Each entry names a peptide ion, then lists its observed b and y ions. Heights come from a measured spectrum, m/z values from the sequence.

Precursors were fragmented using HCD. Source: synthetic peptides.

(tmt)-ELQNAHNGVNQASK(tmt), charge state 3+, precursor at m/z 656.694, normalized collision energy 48
359.213	55	b1
376.276	24	y1
461.751	8	b6²⁺
463.308	40	y2
472.297	49	b2
518.772	9	b7²⁺
534.345	26	y3
547.283	9	b8²⁺
600.355	74	b3
653.839	3	b10²⁺
662.403	9	y4
714.398	100	b4
776.446	12	y5
785.435	59	b5
875.515	2	y6
922.494	3	b6
932.536	3	y7
1046.579	2	y8

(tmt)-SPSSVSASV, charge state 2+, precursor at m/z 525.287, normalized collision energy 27
118.086	12	y1
205.118	100	y2
276.155	9	y3
317.202	6	b1
363.187	6	y4
501.287	6	b3
588.319	36	b4
687.387	71	b5
774.419	51	b6
845.457	80	b7
932.489	14	b8

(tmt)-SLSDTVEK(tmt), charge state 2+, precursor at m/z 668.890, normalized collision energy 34
317.202	43	b1
376.276	59	y1
430.286	37	b2
505.318	38	y2
517.318	14	b3
604.387	20	y3
632.345	100	b4
705.434	88	y4
733.393	26	b5
820.461	24	y5
832.461	25	b6
907.493	38	y6
961.504	33	b7
1020.577	33	y7

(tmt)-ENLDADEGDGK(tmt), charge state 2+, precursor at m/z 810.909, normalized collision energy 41
359.213	49	b1
376.276	14	y1
433.297	100	y2
473.256	53	b2
548.324	7	y3
586.340	16	b3
605.346	20	y4
701.367	71	b4
734.388	25	y5
772.404	10	b5
849.415	9	y6
887.431	35	b6
920.452	18	y7
1016.473	7	b7
1035.479	8	y8
1073.495	2	b8
1188.522	14	b9
1245.543	3	b10
1262.606	4	y10

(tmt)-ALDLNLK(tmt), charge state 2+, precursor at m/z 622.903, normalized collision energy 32
301.207	44	b1
376.276	38	y1
414.291	24	b2
489.360	20	y2
529.318	100	b3
603.403	26	y3
642.402	18	b4
716.487	67	y4
756.445	26	b5
831.514	25	y5
869.529	16	b6
944.598	24	y6

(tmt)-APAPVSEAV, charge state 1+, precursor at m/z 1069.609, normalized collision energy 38
118.086	1	y1
189.123	7	y2
301.207	100	b1
398.260	33	b2
405.198	3	y4
469.297	67	b3
566.350	5	b4
601.319	16	y6
665.418	13	b5
672.356	2	y7
752.450	7	b6
769.409	4	y8
881.493	10	b7
952.530	3	b8

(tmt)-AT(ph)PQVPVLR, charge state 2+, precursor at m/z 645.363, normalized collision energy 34
175.119	23	y1
288.203	1	y2
301.207	15	b1
482.221	25	b2
484.324	15	y4
583.393	8	y5
707.333	4	b4
711.451	1	y6
806.401	6	b5
808.504	100	y7
1115.606	1	b8

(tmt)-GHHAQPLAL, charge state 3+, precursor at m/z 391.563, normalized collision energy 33
132.102	21	y1
203.139	8	y2
281.158	23	b3²⁺
316.677	29	b4²⁺
380.706	100	b5²⁺
424.251	14	b2
429.233	10	b6²⁺
485.775	7	b7²⁺
561.310	7	b3
632.347	9	b4
760.405	9	b5

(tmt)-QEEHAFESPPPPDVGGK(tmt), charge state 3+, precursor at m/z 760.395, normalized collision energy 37
120.081	7	immonium F
358.229	8	b1
376.276	8	y1
377.190	100	b4²⁺
401.237	15	y6²⁺
412.709	59	b5²⁺
433.297	10	y2
449.763	76	y7²⁺
486.243	17	b6²⁺
487.271	17	b2
490.319	35	y3
498.290	29	y8²⁺
546.816	19	y9²⁺
550.764	12	b7²⁺
589.387	39	y4
594.280	12	b8²⁺
616.314	53	b3
642.807	9	b9²⁺
691.333	1	b10²⁺
704.414	16	y5
753.373	36	b4
801.467	50	y6
824.410	32	b5
898.520	61	y7
971.478	12	b6
995.572	28	y8
1092.625	5	y9
1100.521	12	b7
1187.553	5	b8

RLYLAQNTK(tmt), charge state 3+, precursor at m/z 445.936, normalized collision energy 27
239.165	7	y2²⁺
270.192	5	b2
309.192	19	b5²⁺
360.216	6	y4²⁺
376.276	69	y1
430.243	6	b7²⁺
433.256	40	b3
477.323	54	y2
546.340	100	b4
591.366	70	y3
617.377	88	b5
719.425	6	y4
745.436	35	b6
859.478	7	b7

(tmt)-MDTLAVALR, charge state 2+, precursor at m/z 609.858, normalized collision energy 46
175.119	100	y1
288.203	16	y2
359.240	10	y3
361.211	21	b1
458.309	6	y4
476.238	58	b2
529.346	8	y5
577.285	70	b3
642.430	6	y6
690.369	73	b4
743.477	26	y7
761.406	79	b5
858.504	7	y8
860.475	12	b6
931.512	3	b7

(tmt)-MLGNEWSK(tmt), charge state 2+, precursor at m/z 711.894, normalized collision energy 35
361.211	100	b1
376.276	41	y1
463.308	51	y2
474.295	38	b2
531.316	20	b3
645.359	22	b4
649.387	38	y3
774.402	39	b5
778.430	13	y4
892.473	8	y5
949.494	29	y6
960.481	11	b6
1047.513	6	b7
1062.578	20	y7